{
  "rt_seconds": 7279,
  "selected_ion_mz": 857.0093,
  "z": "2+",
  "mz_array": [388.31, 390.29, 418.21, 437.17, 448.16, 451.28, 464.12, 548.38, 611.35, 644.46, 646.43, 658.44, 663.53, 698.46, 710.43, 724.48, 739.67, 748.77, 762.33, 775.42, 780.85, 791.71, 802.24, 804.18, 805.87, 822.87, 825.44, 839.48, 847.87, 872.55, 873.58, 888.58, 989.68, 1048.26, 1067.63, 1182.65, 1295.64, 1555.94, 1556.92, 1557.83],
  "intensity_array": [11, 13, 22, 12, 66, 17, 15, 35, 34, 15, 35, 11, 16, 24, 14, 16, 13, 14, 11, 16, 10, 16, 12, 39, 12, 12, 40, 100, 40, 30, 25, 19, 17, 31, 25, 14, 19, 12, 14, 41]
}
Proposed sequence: (tmtpro)-ILDELTLC(cam)K(tmtpro)
Assignment confidence: 99%
Bonds covered: 8 of 8
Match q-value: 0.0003
Residues the ladder does not order: none
Fragment annotation: 451.28 y1, 611.35 y2, 724.48 y3, 825.44 y4, 1067.63 y6, 1182.65 y7, 1295.64 y8, 418.21 b1, 646.43 b3, 775.42 b4, 888.58 b5, 989.68 b6, 390.29 a1, 847.87 precursor-H2O^2+

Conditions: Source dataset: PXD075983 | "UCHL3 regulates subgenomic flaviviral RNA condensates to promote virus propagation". Taxon: Homo sapiens. Recorded for this sample: strain: HEK293; material: streptavidin pulldown of cell lysate; extract: biotinylated proteins (BASU proximity labelling, streptavidin enrichment); mixed conditions: ZIKV sfRNA-BoxB or control RNA motif, Zika virus or mock infection. The proteins had been digested by trypsin. Instrument: Q Exactive HF (fragmentation by CID). Low-resolution MS/MS; allow 0.5 m/z on fragment masses.